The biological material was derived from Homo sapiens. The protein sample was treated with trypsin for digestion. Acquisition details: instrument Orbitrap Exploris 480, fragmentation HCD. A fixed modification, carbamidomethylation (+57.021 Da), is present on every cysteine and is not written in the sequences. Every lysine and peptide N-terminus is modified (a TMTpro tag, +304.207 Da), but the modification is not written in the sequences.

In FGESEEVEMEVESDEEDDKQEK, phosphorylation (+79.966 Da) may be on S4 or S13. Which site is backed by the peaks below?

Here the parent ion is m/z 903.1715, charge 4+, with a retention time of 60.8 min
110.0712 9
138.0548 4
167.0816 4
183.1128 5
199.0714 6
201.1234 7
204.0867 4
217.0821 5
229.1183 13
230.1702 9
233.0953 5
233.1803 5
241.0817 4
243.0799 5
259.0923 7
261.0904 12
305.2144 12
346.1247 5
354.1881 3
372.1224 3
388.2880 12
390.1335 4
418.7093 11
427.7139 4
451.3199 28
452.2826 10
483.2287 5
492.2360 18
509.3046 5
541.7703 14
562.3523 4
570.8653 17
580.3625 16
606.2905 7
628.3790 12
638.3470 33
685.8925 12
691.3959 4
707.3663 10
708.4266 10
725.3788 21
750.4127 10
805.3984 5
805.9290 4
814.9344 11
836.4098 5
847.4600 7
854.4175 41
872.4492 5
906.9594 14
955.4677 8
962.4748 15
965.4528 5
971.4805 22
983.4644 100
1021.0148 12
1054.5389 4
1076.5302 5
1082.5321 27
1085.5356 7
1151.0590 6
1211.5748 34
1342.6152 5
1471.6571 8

Localized to S13: FGESEEVEMEVES(+79.97)DEEDDKQEK. Fits S13, not S4: b5 at 854.4175, b6 at 983.4644 and b8 at 1211.5748.

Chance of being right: 0.99
Fragment matches: 983.4644 is b6; 854.4175 is b5; 1211.5748 is b8; 638.3470 is b3; 451.3199 is y1; 1082.5321 is b7; 971.4805 is y11-98^2; 725.3788 is b4; 570.8653 is y4^2; 580.3625 is y2; 906.9594 is y10-98^2; 229.1183 is int EV; 628.3790 is y5^2; 1021.0148 is y12-98^2; 305.2144 is tag ion; 261.0904 is int EM; 685.8925 is y6^2; 814.9344 is y8^2; 452.2826 is b1; 708.4266 is y3; 707.3663 is b4-18; 750.4127 is y7^2; 1471.6571 is b10; 955.4677 is a6; 1085.5356 is y13-98^2; 201.1234 is int EV-28; 259.0923 is int EE; 199.0714 is int ES-18; 1151.0590 is y14-98^2; 233.0953 is int EM-28; 872.4492 is y9^2; 1342.6152 is b9; 836.4098 is b5-18; 217.0821 is int ES; 243.0799 is int EM-18; 509.3046 is b2; 346.1247 is int ESE; 965.4528 is b6-18; 691.3959 is y3-17; 805.9290 is y8-18^2; 241.0817 is int EE-18; 1054.5389 is a7; 390.1335 is int EME; 562.3523 is y2-18; 372.1224 is int EME-18